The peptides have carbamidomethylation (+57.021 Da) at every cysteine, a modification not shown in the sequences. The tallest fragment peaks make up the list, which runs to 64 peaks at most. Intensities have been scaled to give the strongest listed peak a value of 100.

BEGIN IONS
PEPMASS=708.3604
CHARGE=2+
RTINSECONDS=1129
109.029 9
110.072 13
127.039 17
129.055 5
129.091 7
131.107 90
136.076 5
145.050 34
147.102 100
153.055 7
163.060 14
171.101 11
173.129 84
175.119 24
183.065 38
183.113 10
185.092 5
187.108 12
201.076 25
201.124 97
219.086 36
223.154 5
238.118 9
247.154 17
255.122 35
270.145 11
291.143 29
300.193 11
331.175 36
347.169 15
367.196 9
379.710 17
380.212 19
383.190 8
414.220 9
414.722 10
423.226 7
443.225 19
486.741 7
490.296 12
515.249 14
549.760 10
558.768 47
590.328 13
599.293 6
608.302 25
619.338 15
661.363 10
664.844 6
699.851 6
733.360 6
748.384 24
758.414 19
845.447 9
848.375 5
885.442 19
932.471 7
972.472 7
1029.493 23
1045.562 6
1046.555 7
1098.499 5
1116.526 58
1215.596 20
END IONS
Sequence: SLVSGSHEETTLR
Confidence in the match: 0.99
PTMs: none; Formula: C58H98N18O23; Error: +0.7 ppm; Bonds covered: 10 of 12; Protein's organism: Chlamydomonas reinhardtii; Order not fixed by the main ion series: T10-L12
Peak identities:
110.072 → H immonium
173.129 → a2
175.119 → y1
183.113 → b2-H2O
187.108 → VS internal
201.124 → b2
300.193 → b3
443.225 → y7 2+
486.741 → y8 2+
490.296 → y4
515.249 → y9 2+
549.760 → y10-H2O 2+
558.768 → y10 2+
599.293 → y11-H2O 2+
608.302 → y11 2+
619.338 → y5
664.844 → y12 2+
699.851 → p-NH3 2+
748.384 → y6
885.442 → y7
972.472 → y8
1029.493 → y9
1116.526 → y10
1215.596 → y11

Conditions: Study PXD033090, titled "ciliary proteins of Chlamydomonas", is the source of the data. The biological source of the sample is Chlamydomonas reinhardtii. Experimental condition: strain: 21gr (CC-1690, mt+); genotype: wild type; material: cilia. Digested with trypsin. The spectra come from Q Exactive HF, and fragmentation was by HCD.